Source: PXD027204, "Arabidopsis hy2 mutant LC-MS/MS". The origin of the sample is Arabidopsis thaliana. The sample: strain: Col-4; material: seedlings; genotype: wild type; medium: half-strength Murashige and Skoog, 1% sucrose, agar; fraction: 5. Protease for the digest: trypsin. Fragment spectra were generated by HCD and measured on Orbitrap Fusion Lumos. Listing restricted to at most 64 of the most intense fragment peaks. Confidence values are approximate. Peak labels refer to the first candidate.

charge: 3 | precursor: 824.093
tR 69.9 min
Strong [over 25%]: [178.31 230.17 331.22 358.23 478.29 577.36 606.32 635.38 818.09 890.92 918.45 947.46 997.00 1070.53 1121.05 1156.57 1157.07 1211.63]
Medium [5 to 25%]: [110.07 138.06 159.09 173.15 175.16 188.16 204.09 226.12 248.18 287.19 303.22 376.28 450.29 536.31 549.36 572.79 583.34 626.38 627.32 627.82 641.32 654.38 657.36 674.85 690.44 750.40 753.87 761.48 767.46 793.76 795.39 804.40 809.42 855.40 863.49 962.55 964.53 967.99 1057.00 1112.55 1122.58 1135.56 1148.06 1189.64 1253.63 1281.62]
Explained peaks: -
Candidate: no reliable match
Observed mass: 2469.257 Da